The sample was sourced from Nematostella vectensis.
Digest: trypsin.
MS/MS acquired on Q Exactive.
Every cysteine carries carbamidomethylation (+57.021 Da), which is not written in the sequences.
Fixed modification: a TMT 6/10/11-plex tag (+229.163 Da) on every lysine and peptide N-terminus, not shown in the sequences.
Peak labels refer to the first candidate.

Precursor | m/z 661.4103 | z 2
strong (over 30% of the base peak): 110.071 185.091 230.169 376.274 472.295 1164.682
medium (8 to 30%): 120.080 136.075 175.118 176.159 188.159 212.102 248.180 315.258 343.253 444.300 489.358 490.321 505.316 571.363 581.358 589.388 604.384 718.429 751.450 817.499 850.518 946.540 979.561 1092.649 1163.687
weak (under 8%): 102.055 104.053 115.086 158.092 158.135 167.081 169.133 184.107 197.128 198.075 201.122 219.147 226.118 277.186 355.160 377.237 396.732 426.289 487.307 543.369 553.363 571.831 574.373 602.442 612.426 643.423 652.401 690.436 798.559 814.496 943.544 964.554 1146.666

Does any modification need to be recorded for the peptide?
No reportable modification.

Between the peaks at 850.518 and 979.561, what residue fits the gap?
Gap 129.043: glutamate (E), residue mass 129.043.

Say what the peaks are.
y1 at 376.274, y2 at 505.316, y3 at 604.384, y4 at 751.450, y5 at 850.518, y6 at 979.561, b1 at 343.253, b2 at 472.295, b3 at 571.363, b4 at 718.429, b5 at 817.499, b6 at 946.540, y2-H2O at 487.307, a1 at 315.258, a2 at 444.300, a3 at 543.369, a4 at 690.436, parent-H2O^2 at 652.401, immonium E at 102.055, immonium F at 120.080, cleaved tag at 230.169

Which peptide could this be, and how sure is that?
LEVFVEK
Estimated confidence: 0.99